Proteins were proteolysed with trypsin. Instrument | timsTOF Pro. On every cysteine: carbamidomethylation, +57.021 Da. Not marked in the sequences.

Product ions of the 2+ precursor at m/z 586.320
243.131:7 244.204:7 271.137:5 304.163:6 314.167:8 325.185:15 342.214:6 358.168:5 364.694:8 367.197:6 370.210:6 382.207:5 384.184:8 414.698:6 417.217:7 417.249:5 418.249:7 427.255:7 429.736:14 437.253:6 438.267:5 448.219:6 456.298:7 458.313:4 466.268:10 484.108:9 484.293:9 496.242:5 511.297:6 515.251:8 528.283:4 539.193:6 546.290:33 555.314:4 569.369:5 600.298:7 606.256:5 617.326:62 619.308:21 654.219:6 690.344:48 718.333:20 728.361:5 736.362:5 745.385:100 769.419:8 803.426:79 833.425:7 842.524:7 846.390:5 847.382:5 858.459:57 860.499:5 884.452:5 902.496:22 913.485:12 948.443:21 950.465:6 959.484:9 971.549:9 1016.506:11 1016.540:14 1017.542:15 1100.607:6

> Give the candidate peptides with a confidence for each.
AEILQAELER, probability 0.99

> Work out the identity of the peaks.
304.163 is y2; 314.167 is b3; 417.249 is y3; 427.255 is b4; 429.736 is y7++; 528.283 is y4-H2O; 546.290 is y4; 555.314 is b5; 600.298 is y5-NH3; 617.326 is y5; 728.361 is y6-NH3; 745.385 is y6; 858.459 is y7; 971.549 is y8; 1100.607 is y9
Likely interfering peptide: GVNVLASDELR/2 at m/z 586.82, with 370.210 is b4; 619.308 is y5; 690.344 is y6; 803.426 is y7; 902.496 is y8; 1016.540 is y9